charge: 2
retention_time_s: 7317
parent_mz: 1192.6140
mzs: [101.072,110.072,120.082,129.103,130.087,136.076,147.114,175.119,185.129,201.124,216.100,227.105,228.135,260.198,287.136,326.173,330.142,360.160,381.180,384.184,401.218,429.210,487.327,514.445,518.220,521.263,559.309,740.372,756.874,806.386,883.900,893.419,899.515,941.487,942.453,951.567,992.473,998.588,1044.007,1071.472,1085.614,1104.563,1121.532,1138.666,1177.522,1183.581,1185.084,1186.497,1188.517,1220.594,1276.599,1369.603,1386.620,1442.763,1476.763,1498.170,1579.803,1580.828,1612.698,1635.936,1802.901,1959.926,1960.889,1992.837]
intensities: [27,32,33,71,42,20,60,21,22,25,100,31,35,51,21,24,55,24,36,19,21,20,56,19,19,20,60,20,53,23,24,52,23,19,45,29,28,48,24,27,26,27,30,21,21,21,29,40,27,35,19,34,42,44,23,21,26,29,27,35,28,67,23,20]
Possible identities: {"IAINDDYHEDLSPEATINLLK": "99%"}
PTMs: none
Formula: C105H166N26O37
Intensity explained: 35%
Cleavages seen: 12 of 20
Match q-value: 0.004
Protein match: Uncharacterized protein (CAALFM_C200400CA, A0A1D8PG37)
Residues: 177-197
Precursor neutral mass: 2383.213 Da
Peptide ends: one end was not made by the enzyme
Ions assigned: 147.114 -> y1; 260.198 -> y2; 487.327 -> y4; 998.588 -> y9; 1085.614 -> y10; 1442.763 -> y13; 1579.803 -> y14; 1044.007 -> y18^2; 185.129 -> b2; 1071.472 -> b9; 1186.497 -> b10; 1386.620 -> b12; 1612.698 -> b14; 129.103 -> y1-H2O; 130.087 -> y1-NH3; 1369.603 -> b12-NH3; 883.900 -> b16-H2O^2; 1183.581 -> parent-H2O^2; 110.072 -> imm. H; 136.076 -> imm. Y

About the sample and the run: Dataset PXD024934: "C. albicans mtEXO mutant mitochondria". Source organism: Candida albicans. Isolated mitochondria; filter-aided sample preparation with trypsin digestion on 30 kDa spin filters; LC-MS/MS on an LTQ Orbitrap Elite. Sample conditions: material: isolated mitochondria; extract: FASP trypsin digest. Peptides were produced with trypsin as the protease. The instrument in this experiment was LTQ Orbitrap Elite; ions were fragmented by HCD.